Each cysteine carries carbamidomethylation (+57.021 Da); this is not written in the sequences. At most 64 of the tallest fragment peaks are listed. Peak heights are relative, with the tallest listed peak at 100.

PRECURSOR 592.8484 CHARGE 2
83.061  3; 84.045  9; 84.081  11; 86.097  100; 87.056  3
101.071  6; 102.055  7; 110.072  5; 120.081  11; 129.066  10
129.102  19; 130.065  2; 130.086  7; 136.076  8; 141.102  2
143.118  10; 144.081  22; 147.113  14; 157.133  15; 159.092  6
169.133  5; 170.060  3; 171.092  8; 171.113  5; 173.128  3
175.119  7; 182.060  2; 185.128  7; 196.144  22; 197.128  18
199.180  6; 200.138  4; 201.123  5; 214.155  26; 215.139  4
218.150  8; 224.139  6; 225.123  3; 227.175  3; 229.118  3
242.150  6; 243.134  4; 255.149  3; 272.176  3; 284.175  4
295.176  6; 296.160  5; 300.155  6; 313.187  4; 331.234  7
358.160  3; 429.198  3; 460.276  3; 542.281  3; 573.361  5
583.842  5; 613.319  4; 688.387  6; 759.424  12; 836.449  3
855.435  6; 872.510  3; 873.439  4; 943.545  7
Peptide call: QIALADLELAK
Posterior probability: 0.99
Close rivals: n/a
Mods: none
Formula: C53H93N13O17
Precursor mass error: +0.9 ppm
Matched intensity: 64%
Backbone bonds with an ion: 9 of 10
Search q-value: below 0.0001
Taxon: Aliivibrio salmonicida
Precursor neutral mass: 1183.682 Da
Stretches of unproven order: Q1-I2
Ions assigned: E-H2O immonium 84.045, K-NH3 immonium 84.081, L/I immonium 86.097, a1 101.071, E immonium 102.055, y1-H2O 129.102, y1-NH3 130.086, y1 147.113, IA-CO internal 157.133, IA internal 185.128, y2-H2O 200.138, y2-NH3 201.123, a2 214.155, LE-CO internal 215.139, y2 218.150, b2-H2O 224.139, b2-NH3 225.123, DL internal 229.118, b2 242.150, LE internal 243.134, b3-H2O 295.176, b3-NH3 296.160, LAD internal 300.155, b3 313.187, y3 331.234, DLE internal 358.160, ADLE internal 429.198, y4 460.276, y5 573.361, prec-H2O++ 583.842, y6 688.387, y7 759.424, b8-H2O 836.449, y8 872.510, y9 943.545

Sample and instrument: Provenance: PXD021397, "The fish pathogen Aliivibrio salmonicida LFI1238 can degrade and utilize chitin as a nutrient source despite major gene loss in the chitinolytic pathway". The material is from Aliivibrio salmonicida LFI1238. Proteolytic enzyme: trypsin. Instrument: Q Exactive; fragmentation: HCD.